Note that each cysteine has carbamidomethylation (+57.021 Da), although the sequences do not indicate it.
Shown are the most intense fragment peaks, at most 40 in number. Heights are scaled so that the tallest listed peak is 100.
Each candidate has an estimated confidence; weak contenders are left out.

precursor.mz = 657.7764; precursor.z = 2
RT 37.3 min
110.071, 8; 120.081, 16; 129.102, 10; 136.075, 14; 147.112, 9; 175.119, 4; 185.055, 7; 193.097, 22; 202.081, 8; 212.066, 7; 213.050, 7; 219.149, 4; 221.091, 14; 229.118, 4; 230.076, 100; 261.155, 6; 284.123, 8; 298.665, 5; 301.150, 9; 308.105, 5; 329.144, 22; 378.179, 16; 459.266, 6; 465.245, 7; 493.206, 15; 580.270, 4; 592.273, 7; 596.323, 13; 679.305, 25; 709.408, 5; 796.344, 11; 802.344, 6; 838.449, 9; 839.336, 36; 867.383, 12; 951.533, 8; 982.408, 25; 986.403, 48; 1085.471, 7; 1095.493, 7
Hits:
1) DNVFCSVDCAK, 0.99
PTMs: only the fixed ones; Molecular formula: C53H83N15O20S2; Precursor error: +0.2 ppm; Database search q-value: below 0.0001; Source protein: Testin-like isoform X1 (LOC116301239, A0A6P8IH80); Location: 377-387; Neutral mass: 1313.538 Da
Fragment matches:
110.071, 8 "?"; 120.081, 16 "immonium F"; 129.102, 10 "y1-H2O+"; 136.075, 14 "?"; 147.112, 9 "y1+"; 175.119, 4 "?"; 185.055, 7 "?"; 193.097, 22 "?"; 202.081, 8 "a2+"; 212.066, 7 "b2-H2O+"; 213.050, 7 "b2-NH3+"; 219.149, 4 "?"; 221.091, 14 "?"; 229.118, 4 "?"; 230.076, 100 "b2+"; 261.155, 6 "?"; 284.123, 8 "?"; 298.665, 5 "?"; 301.150, 9 "a3+"; 308.105, 5 "int(FC)"; 329.144, 22 "b3+"; 378.179, 16 "y3+"; 459.266, 6 "?"; 465.245, 7 "?"; 493.206, 15 "y4+"; 580.270, 4 "?"; 592.273, 7 "y5+"; 596.323, 13 "?"; 679.305, 25 "y6+"; 709.408, 5 "?"; 796.344, 11 "?"; 802.344, 6 "?"; 838.449, 9 "?"; 839.336, 36 "y7+"; 867.383, 12 "?"; 951.533, 8 "?"; 982.408, 25 "?"; 986.403, 48 "y8+"; 1085.471, 7 "y9+"; 1095.493, 7 "?"

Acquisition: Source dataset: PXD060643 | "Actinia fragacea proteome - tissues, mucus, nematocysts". Taxonomy: Actinia fragacea. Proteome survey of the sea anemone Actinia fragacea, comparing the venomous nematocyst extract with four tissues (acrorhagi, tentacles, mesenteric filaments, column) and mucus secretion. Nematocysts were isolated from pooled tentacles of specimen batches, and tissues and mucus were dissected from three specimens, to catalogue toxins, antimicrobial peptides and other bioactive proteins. Recorded for this sample: material: nematocysts; extract: SDT buffer protein extract, trypsin digest. Proteolysis was carried out with trypsin. Measurements were performed with Q Exactive HF as the instrument.